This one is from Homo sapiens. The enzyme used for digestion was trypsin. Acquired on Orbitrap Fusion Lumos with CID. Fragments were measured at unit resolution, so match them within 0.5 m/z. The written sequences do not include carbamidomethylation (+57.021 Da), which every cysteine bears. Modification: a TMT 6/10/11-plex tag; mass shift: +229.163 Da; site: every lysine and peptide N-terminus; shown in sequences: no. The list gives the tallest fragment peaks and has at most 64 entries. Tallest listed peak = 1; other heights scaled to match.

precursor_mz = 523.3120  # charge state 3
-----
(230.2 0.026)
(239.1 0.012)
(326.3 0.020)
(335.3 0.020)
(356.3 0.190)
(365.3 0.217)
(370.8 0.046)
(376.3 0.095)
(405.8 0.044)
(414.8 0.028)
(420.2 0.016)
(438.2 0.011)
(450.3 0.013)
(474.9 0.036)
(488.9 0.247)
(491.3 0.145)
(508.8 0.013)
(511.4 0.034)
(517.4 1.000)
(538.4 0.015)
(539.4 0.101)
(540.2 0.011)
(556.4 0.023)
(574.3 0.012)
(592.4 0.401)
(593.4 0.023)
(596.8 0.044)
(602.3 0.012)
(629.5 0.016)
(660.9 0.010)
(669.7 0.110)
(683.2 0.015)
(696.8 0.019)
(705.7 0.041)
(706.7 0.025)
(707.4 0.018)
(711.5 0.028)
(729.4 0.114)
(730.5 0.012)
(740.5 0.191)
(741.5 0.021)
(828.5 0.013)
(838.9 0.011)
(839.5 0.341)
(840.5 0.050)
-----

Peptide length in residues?
11 residues in total.

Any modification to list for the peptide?
Nope.

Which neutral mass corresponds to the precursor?
1566.914 Da, calculated as (m/z − 1.00728) × 3.

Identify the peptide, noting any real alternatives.
PAASLAVHTDK
Estimated confidence: 0.99
Not ruled out: nothing close

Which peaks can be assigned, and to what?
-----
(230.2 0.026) ?
(239.1 0.012) ?
(326.3 0.020) b5-18(2+)
(335.3 0.020) b5(2+)
(356.3 0.190) ?
(365.3 0.217) y4(2+)
(370.8 0.046) b6(2+)
(376.3 0.095) y1
(405.8 0.044) y5-18(2+)
(414.8 0.028) ?
(420.2 0.016) ?
(438.2 0.011) ?
(450.3 0.013) ?
(474.9 0.036) ?
(488.9 0.247) b8(2+)
(491.3 0.145) y2
(508.8 0.013) ?
(511.4 0.034) ?
(517.4 1.000) prec-18(3+)
(538.4 0.015) ?
(539.4 0.101) b9(2+)
(540.2 0.011) ?
(556.4 0.023) b4
(574.3 0.012) ?
(592.4 0.401) y3
(593.4 0.023) y3 isotope
(596.8 0.044) b10(2+)
(602.3 0.012) ?
(629.5 0.016) ?
(660.9 0.010) ?
(669.7 0.110) ?
(683.2 0.015) ?
(696.8 0.019) ?
(705.7 0.041) ?
(706.7 0.025) ?
(707.4 0.018) ?
(711.5 0.028) y4-18
(729.4 0.114) y4
(730.5 0.012) y4 isotope
(740.5 0.191) b6
(741.5 0.021) b6 isotope
(828.5 0.013) y5
(838.9 0.011) ?
(839.5 0.341) b7
(840.5 0.050) b7 isotope
-----

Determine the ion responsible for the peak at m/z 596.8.
Peak m/z 596.8 -> b10(2+): the first 10 residues (PAASLAVHTD), charge 2+.

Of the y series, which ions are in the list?
y1, y2, y3, y4 and y5.

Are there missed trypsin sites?
It has none.